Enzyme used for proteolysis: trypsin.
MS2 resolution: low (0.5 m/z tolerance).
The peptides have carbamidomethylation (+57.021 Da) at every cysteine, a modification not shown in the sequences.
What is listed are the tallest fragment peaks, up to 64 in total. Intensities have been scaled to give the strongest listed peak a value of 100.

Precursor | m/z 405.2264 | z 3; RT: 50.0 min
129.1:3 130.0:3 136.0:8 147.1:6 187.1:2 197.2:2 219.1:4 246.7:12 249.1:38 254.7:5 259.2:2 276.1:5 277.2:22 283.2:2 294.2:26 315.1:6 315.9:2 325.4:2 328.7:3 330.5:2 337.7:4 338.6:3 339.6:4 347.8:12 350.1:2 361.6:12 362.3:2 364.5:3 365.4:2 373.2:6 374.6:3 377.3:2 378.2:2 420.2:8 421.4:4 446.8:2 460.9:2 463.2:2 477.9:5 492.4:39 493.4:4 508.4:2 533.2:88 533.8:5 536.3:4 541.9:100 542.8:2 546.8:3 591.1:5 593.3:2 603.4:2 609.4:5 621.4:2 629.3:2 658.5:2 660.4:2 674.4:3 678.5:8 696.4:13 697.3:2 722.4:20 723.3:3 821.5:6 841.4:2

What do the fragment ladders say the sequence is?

For precursor m/z 405.2264 and charge 3+: neutral mass 1212.657 Da.

y ladder, starting at 19.018 for water plus a proton, read from the C-terminus:
y1 147.1: +128.1 = K/Q
y2 294.2: +147.1 = F
y4 492.4: +198.2 = a gap that may be P + T, or V + V (this step gives no order)
y5 621.4: +129.0 = E
y6 678.5: +57.1 = G
Mass difference, last y ion to MH+: 535.2 = unidentified residues

The b ions, taken from the N-terminus, build up from a proton (1.007):
b 373.2: +372.2 = a mass that would fit W + W
b 536.3: +163.1 = Y
b 593.3: +57.0 = G
b 722.4: +129.1 = E
b 821.5: +99.1 = V
Taking water and the last b ion from MH+ leaves 374.2 = unidentified residues

b 821.5 plus y 294.2 differs from the neutral mass plus two protons by 99.0 = V

Sequence with mass gaps: [372.2 Da]YGEVVF(K/Q).

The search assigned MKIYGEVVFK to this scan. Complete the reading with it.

Gap 372.2 -> MKI (372.220)
Calculated mass 1212.658 Da; observed 1212.657 Da.

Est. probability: 0.99
Identified fragments:
541.9 y9^2
492.4 y4
294.2 y2
277.2 y2-NH3
722.4 b6
246.7 y4^2
361.6 b6^2 or y9^3
136.0 Imm-Y
678.5 y6
373.2 b3
821.5 b7
147.1 y1
477.9 y8^2
493.4 y4 M+1
536.3 b4
339.6 y6^2
129.1 y1-H2O
723.3 b6 M+1
593.3 b5
621.4 y5
460.9 b8^2